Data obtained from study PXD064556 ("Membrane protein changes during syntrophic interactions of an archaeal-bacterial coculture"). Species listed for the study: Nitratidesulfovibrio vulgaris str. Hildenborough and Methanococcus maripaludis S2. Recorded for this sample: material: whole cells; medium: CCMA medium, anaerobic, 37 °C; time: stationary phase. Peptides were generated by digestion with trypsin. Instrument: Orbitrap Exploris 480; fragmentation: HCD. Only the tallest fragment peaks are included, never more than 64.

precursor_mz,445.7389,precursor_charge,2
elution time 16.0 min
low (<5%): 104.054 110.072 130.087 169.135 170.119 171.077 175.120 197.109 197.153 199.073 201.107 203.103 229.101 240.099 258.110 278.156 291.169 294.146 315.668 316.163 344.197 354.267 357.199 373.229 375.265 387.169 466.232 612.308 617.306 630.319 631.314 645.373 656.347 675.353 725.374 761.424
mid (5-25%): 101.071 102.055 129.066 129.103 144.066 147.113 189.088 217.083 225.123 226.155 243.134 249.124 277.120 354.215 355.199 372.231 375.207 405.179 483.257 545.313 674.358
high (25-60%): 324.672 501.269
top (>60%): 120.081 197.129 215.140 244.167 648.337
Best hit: EIFEQPK
P(correct): 0.99
Not ruled out: none close
Formula: C41H63N9O13
Calculated mass: 889.4545 Da
Mass error: +9.8 ppm
Matched intensity: 73%
Bonds covered: 5 of 6
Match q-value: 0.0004
Protein: Glutamine--fructose-6-phosphate aminotransferase [isomerizing] (glmS, Q726F2)
Residues: 259-265
Observed mass: 889.463 Da
Residues the ladder does not order: E4-Q5
Fragment ions: imm. Q = 101.071 | a1 = 102.055 | imm. F = 120.081 | y1-18 = 129.103 | y1-17 = 130.087 | y1 = 147.113 | a2 = 215.140 | b2-18 = 225.123 | y2-18 = 226.155 | int. EQ-18 = 240.099 | b2 = 243.134 | y2 = 244.167 | int. FE-28 = 249.124 | int. EQ = 258.110 | int. FE = 277.120 | y5-18^2 = 315.668 | y5^2 = 324.672 | y3-18 = 354.215 | y3-17 = 355.199 | int. FEQ-18 = 387.169 | int. FEQ = 405.179 | y4-18 = 483.257 | y4 = 501.269 | y5-17 = 631.314 | y5 = 648.337 | y6 = 761.424